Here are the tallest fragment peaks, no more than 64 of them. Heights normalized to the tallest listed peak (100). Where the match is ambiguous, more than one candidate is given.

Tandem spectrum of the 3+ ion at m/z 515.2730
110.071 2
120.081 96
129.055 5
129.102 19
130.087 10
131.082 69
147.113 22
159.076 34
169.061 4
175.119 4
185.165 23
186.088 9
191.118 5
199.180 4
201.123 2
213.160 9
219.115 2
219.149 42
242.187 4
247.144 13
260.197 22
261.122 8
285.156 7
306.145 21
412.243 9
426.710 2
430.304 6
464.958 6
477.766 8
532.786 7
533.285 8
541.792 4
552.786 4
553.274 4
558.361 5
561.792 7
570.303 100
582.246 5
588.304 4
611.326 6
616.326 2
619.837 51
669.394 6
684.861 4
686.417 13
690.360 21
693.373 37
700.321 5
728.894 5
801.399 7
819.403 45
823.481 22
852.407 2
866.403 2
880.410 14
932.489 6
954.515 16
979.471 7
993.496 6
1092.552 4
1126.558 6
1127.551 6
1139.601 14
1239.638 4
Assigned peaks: 147.113 [y1], 260.197 [y2], 430.304 [y4], 558.361 [y5], 686.417 [y6], 823.481 [y7], 412.243 [y7^2], 954.515 [y8], 477.766 [y8^2], 541.792 [y9^2], 1139.601 [y10], 570.303 [y10^2], 619.837 [y11^2], 693.373 [y12^2], 728.894 [y13^2], 159.076 [b2], 306.145 [b3], 129.102 [y1-18], 130.087 [y1-17], 242.187 [y2-18], 669.394 [y6-17], 533.285 [y9-17^2], 561.792 [y10-17^2], 611.326 [y11-17^2], 684.861 [y12-17^2], 131.082 [a2], 186.088 [int(GQ)], 219.149 [int(FV-28)], 247.144 [int(FV)], 285.156 [int(VGQ)], 110.071 [immonium H], 120.081 [immonium F]
Assignment: SAFVGQMHQQGILK
Conf.: 0.99
Mods: none; Molecular formula: C68H110N20O19S; Mass error: -0.3 ppm; Taxon: Homo sapiens; Precursor neutral mass: 1542.797 Da; Residues the ladder does not order: G11-I12

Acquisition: The material is from Homo sapiens. Fragment ions were generated by HCD.